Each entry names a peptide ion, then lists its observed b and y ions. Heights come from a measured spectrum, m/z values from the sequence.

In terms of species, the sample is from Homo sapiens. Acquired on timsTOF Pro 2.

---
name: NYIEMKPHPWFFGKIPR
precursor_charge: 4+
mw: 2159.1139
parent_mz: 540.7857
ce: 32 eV
mz_array: [272.172, 359.224, 385.256, 391.198, 570.372, 574.324, 691.380, 717.441, 820.948, 864.509, 885.469, 1147.641, 1381.753]
intensity_array: [100, 56, 35, 24, 39, 87, 44, 30, 6, 55, 57, 33, 24]
assignment: ["y2", "y6++", "y3", "b3", "y5", "y9++", "y11++", "y6", "y13++", "y7", "y14++", "y9", "y11"]

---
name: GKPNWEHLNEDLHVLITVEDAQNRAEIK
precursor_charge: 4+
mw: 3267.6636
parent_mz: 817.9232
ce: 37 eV
mz_array: [465.262, 583.299, 603.289, 660.802, 712.341, 717.344, 743.897, 785.873, 800.439, 835.408, 849.973, 858.479, 1205.570]
intensity_array: [76, 50, 75, 70, 63, 82, 70, 100, 89, 43, 90, 77, 93]
assignment: ["y8++", "b5", "b10++", "b11++", "b6", "b12++", "y13++", "b13++", "y14++", "b14++", "y15++", "y7", "b10"]

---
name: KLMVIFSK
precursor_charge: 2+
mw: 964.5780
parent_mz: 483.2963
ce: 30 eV
mz_array: [234.145, 373.227, 381.213, 472.295, 494.297, 585.379, 593.366, 724.406, 732.448, 819.480, 837.490]
intensity_array: [18, 42, 87, 59, 42, 56, 61, 31, 60, 20, 100]
assignment: ["y2", "b3", "y3", "b4", "y4", "b5", "y5", "y6", "b6", "b7", "y7"]

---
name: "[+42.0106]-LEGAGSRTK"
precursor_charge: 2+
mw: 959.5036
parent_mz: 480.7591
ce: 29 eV
mz_array: [413.203, 548.315, 557.257, 676.374, 805.416]
intensity_array: [45, 43, 67, 100, 84]
assignment: ["b4", "y5", "b6", "y7", "y8"]

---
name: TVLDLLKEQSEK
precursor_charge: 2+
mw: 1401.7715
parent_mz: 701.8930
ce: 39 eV
mz_array: [429.234, 542.318, 620.289, 655.403, 748.384, 783.497, 861.468, 912.540, 974.552, 1089.579, 1127.631, 1202.663]
intensity_array: [39, 26, 50, 70, 100, 37, 43, 37, 39, 76, 29, 37]
assignment: ["b4", "b5", "y5", "b6", "y6", "b7", "y7", "b8", "y8", "y9", "b10", "y10"]

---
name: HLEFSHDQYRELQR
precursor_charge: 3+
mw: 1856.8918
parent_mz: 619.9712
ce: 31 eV
mz_array: [251.150, 380.193, 416.262, 432.738, 496.767, 527.261, 545.304, 614.293, 622.810, 657.305, 666.326, 721.826, 739.860, 778.368, 804.382, 842.397, 860.924, 866.379, 992.527, 994.438]
intensity_array: [26, 21, 20, 31, 26, 20, 23, 33, 20, 32, 16, 20, 26, 18, 100, 18, 11, 18, 8, 18]
assignment: ["b2", "b3", "y3", "y6++", "y7++", "b4", "y4", "b5", "y9++", "b10++", "y10++", "b11++", "y11++", "b12++", "y12++", "b13++", "y13++", "b7", "y7", "b8"]

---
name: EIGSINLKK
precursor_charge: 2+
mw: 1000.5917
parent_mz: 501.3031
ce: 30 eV
mz_array: [275.208, 388.292, 502.335, 615.419, 702.451, 759.472, 872.556]
intensity_array: [24, 26, 40, 39, 29, 100, 19]
assignment: ["y2", "y3", "y4", "y5", "y6", "y7", "y8"]

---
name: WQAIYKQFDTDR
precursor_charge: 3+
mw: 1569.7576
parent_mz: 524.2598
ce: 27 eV
mz_array: [315.145, 386.182, 391.194, 455.225, 499.266, 506.221, 536.757, 593.299, 628.817, 653.289, 662.330, 692.846, 781.348, 790.425, 909.442, 918.483, 1072.506, 1256.627, 1281.626]
intensity_array: [72, 48, 52, 53, 26, 42, 53, 56, 100, 41, 34, 48, 50, 23, 10, 6, 23, 28, 27]
assignment: ["b2", "b3", "y3", "y7++", "b4", "y4", "y8++", "y9++", "y10++", "y5", "b5", "y11++", "y6", "b6", "y7", "b7", "y8", "y10", "b10"]

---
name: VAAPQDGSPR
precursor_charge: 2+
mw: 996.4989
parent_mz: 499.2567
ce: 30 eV
mz_array: [242.150, 359.204, 416.225, 531.252, 659.311, 756.363, 827.401, 898.438]
intensity_array: [42, 54, 33, 56, 43, 100, 37, 36]
assignment: ["b3", "y3", "y4", "y5", "y6", "y7", "y8", "y9"]